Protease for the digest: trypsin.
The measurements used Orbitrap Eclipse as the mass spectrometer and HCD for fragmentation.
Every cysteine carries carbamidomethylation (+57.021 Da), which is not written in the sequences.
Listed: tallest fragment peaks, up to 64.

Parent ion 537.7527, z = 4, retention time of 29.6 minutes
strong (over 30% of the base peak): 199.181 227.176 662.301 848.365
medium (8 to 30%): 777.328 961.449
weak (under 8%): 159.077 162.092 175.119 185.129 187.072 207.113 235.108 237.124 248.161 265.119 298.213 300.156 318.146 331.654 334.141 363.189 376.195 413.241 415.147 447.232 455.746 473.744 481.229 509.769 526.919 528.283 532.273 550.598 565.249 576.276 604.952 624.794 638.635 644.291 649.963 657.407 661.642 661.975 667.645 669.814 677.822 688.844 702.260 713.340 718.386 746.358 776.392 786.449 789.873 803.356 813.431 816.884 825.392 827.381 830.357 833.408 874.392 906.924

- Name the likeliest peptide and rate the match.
  - FSTYASDKDDNKLSEASGGR	very high

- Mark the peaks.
  - 175.119: y1+
- 376.195: y4+
- 447.232: y5+
- 576.276: y6+
- 776.392: y8+
- 509.769: y10++
- 624.794: y12++
- 688.844: y13++
- 746.358: y14++
- 789.873: y15++
- 526.919: y15+++
- 825.392: y16++
- 550.598: y16+++
- 906.924: y17++
- 604.952: y17+++
- 638.635: y18+++
- 667.645: y19+++
- 235.108: b2+
- 816.884: y16-NH3++
- 318.146: b3-H2O+
- 207.113: a2+
Likely interfering peptide: ILADPSDDTK (2+, m/z 537.77): b2+ 227.176, y2+ 248.161, b3+ 298.213, y3+ 363.189, b4+ 413.241, y5+ 565.249, y6+ 662.301, y7+ 777.328, b8+ 827.381, y8+ 848.365, y9+ 961.449